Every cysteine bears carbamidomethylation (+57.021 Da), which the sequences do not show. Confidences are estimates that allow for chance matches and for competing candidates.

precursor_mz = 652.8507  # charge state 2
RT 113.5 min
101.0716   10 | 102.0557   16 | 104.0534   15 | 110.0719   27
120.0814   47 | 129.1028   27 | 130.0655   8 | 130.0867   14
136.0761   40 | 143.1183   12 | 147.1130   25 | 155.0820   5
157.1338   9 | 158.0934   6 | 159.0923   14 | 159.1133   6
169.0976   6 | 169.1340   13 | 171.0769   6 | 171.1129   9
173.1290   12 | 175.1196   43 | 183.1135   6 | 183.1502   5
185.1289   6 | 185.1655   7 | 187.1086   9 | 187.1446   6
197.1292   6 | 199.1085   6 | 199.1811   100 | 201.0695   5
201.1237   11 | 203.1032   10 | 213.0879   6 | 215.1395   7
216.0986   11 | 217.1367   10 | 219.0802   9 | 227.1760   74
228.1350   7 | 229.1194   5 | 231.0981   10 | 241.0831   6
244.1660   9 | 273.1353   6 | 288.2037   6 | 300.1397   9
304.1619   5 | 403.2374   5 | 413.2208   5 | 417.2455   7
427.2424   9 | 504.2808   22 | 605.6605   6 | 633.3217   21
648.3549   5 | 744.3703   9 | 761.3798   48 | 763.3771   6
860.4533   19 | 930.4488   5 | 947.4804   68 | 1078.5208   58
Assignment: LLMSVQESLER
Assignment confidence: near certain
Mods: none
Formula: C55H97N15O19S
Theoretical neutral mass: 1303.6806 Da
Bond coverage: 9 of 10
Protein's organism: Homo sapiens
Order taken from the database: none
Ion assignments: Q immonium (101.0716); E immonium (102.0557); M immonium (104.0534); y1-NH3 (158.0934); internal SV-CO (159.1133); internal SV-H2O (169.0976); internal SL-CO (173.1290); y1 (175.1196); internal SL-H2O (183.1135); internal SV (187.1086); a2 (199.1811); internal MS-H2O (201.0695); internal SL (201.1237); internal MS (219.0802); b2 (227.1760); internal VQ (228.1350); y2 (304.1619); y3 (417.2455); b4-H2O (427.2424); y4 (504.2808); y5 (633.3217); y6 (761.3798); y7 (860.4533); y8-NH3 (930.4488); y8 (947.4804); y9 (1078.5208)

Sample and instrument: The sample originates from Homo sapiens. The sample: method: Q Exactive, LC-MS/MS. The data were collected using HCD fragmentation.